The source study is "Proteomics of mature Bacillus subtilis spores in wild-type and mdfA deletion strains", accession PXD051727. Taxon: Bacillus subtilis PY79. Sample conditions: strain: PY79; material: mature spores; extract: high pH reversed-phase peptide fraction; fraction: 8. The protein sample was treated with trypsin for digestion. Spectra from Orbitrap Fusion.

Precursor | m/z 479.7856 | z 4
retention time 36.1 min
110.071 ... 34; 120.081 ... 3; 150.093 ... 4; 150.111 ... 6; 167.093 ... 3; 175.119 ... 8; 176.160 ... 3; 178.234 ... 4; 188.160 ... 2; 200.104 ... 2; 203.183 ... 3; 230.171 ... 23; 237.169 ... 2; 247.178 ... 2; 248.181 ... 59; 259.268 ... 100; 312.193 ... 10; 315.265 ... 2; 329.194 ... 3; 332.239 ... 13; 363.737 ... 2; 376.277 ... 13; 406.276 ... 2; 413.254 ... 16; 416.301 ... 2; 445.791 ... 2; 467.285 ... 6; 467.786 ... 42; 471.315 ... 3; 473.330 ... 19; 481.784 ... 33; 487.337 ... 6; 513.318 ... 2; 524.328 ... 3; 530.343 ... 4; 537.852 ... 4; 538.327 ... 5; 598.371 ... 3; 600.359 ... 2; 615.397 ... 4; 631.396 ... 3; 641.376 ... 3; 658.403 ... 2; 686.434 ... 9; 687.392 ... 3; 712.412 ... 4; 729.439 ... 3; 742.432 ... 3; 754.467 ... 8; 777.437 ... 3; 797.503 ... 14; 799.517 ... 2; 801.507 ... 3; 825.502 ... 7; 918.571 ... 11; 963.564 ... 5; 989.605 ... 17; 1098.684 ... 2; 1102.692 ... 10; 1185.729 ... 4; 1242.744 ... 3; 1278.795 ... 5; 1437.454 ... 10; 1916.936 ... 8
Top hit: (tmt)-EEIRP(ox)LVIM(ox)TPK(tmt)
Reliability: less likely, 25%
Peak labels: 230.171 = tag ion; 237.169 = y2++; 376.277 = y1; 467.285 = y6++; 473.330 = y2; 598.371 = b8++; 658.403 = y9++